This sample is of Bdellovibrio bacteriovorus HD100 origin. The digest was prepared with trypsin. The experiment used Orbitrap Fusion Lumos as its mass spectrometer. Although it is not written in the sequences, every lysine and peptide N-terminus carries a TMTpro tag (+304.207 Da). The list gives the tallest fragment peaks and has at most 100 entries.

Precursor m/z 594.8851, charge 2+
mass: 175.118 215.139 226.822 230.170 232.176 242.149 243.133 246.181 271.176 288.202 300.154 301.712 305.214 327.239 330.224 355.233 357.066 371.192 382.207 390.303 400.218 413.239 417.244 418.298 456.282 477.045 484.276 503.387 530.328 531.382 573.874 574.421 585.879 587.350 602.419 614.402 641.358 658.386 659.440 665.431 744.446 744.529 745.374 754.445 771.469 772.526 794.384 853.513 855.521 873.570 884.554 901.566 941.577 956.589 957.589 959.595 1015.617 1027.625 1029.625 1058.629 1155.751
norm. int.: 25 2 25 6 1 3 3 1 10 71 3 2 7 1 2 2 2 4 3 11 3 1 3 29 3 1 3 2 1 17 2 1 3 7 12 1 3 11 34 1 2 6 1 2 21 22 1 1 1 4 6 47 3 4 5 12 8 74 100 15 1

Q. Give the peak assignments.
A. y1 +R = 175.118, y2 +I = 288.202, y3 +E = 417.244, y4 +L = 530.328, y5 +G = 587.350, y6 +A = 658.386, y7 +L = 771.469, b1 +L = 418.298, b2 +L = 531.382, b3 +A = 602.419, b4 +G = 659.440, b5 +L = 772.526, b6 +E = 901.566, y2-17 = 271.176, y3-17 = 400.218, y6-17 = 641.358, y7-17 = 754.445, a1 = 390.303, a2 = 503.387, a3 = 574.421, a5 = 744.529, a6 = 873.570, parent-18^2+ = 585.879, LE-28 internal = 215.139, LAG internal = 242.149, LE internal = 243.133, GLE internal = 300.154, LAGL internal = 355.233, AGLE internal = 371.192, GLEI internal = 413.239, intact tag = 305.214

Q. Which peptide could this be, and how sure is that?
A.
  LLAGLEIR (confidence 99%)

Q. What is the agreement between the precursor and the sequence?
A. Calculation gives m/z 594.8854, hence an error of -0.5 ppm.